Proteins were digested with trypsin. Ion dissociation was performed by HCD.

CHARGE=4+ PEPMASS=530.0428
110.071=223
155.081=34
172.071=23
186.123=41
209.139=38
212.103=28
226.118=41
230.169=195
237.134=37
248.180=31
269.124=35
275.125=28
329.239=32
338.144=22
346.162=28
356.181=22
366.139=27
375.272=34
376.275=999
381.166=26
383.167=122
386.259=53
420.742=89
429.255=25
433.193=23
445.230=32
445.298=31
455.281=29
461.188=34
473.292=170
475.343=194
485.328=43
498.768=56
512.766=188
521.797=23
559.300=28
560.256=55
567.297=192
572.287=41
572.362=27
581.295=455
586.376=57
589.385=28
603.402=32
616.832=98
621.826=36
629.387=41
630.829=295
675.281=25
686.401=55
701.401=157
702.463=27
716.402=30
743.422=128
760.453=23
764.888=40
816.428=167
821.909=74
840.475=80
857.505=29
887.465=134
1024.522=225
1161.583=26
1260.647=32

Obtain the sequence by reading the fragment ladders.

In neutral form, the 4+ precursor at m/z 530.0428 has a mass of 2116.142 Da.

y-ion ladder, read starting at the C-terminus, from H2O plus a proton (19.018):
y1 376.275: +357.257 = K(+229.16)
y2 475.343: +99.068 = V
y3 589.385: +114.042 = N
y? 760.453: +171.068 = possibly G + N
y? 857.505: +97.052 = P
Last y ion to MH+: 1259.64 = residues not identified by this step

Reading the b ions from the N-terminus, with a proton (1.007) as the start:
b1 329.239: +328.232 = V with the terminal +229.16
b2 386.259: +57.020 = G
b3 473.292: +87.033 = S
b4 586.376: +113.084 = L/I
b5 701.401: +115.025 = D
b6 816.428: +115.027 = possibly D
b7 887.465: +71.037 = A
b8 1024.522: +137.057 = H
b9 1161.583: +137.061 = H
b10 1260.647: +99.064 = V

Sequence with mass gaps: (tmt)-VGSLD[115.027]AHHVP[171.068]NVK(tmt). L stands for leucine or isoleucine, which have the same mass.

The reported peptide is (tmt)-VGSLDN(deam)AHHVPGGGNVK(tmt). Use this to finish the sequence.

115.027 = N(deam) (calculated 115.027)
171.068 = GGG (calculated 171.064)
The peptide's calculated mass is 2116.143 Da.

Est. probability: 0.99
Fragment assignments: [(376.275, "y1"), (475.343, "y2"), (589.385, "y3"), (760.453, "y6"), (857.505, "y7"), (429.255, "y7^2+"), (329.239, "b1"), (386.259, "b2"), (473.292, "b3"), (586.376, "b4"), (701.401, "b5"), (816.428, "b6"), (887.465, "b7"), (1024.522, "b8"), (512.766, "b8^2+"), (1161.583, "b9"), (581.295, "b9^2+"), (1260.647, "b10"), (630.829, "b10^2+"), (764.888, "b14^2+"), (821.909, "b15^2+"), (572.362, "y3-NH3"), (629.387, "y4-NH3"), (686.401, "y5-NH3"), (743.422, "y6-NH3"), (840.475, "y7-NH3"), (420.742, "y7-NH3^2+"), (455.281, "b3-H2O"), (572.287, "b9-H2O^2+"), (621.826, "b10-H2O^2+"), (445.298, "a3"), (155.081, "PG internal"), (172.071, "GN internal"), (209.139, "HV-CO internal"), (212.103, "PGG internal"), (237.134, "HV internal"), (269.124, "PGGG internal"), (275.125, "HH internal"), (346.162, "AHH internal"), (383.167, "PGGGN internal"), (445.230, "AHHV internal"), (461.188, "N(deam)AHH internal"), (110.071, "H immonium"), (230.169, "whole tag")]